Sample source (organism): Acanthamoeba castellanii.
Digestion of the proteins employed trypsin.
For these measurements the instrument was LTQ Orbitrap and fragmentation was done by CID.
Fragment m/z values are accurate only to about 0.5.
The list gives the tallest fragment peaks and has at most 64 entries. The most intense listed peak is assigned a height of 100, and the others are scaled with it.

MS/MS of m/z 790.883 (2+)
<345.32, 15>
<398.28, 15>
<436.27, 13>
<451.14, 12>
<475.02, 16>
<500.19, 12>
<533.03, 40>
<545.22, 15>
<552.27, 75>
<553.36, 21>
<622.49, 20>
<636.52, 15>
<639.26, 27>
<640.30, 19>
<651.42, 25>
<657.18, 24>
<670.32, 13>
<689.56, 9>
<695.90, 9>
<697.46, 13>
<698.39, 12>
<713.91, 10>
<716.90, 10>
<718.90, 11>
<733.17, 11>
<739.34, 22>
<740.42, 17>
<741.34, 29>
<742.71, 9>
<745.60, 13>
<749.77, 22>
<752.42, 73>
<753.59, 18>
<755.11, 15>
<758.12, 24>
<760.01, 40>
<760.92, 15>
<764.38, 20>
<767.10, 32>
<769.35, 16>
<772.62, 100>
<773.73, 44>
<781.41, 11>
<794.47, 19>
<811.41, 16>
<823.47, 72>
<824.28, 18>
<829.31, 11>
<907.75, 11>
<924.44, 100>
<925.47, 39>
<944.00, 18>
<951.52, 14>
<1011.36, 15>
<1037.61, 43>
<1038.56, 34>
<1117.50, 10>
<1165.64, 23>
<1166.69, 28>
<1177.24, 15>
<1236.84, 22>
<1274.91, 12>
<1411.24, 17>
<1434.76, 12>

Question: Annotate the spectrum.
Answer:
451.14  y4
552.27  y5
651.42  y6
752.42  y7
823.47  y8
924.44  y9
1037.61  y10
1165.64  y11
345.32  b4
829.31  b9
1434.76  b15
398.28  b5-H2O
741.34  b8-NH3
811.41  b9-H2O
553.36  y5 13C
753.59  y7 13C
824.28  y8 13C
925.47  y9 13C
1038.56  y10 13C

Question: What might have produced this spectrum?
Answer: ADASAQLTATVTC(cam)GSK 99%

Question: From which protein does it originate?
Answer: Uncharacterized protein (ACA1_190910, L8GF27), residues 62 to 77.

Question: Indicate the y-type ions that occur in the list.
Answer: y4, y5, y6, y7, y8, y9, y10 and y11.

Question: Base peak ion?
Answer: m/z 924.44 corresponds to y9, i.e. the last 9 residues (TATVTCGSK), charge 1+.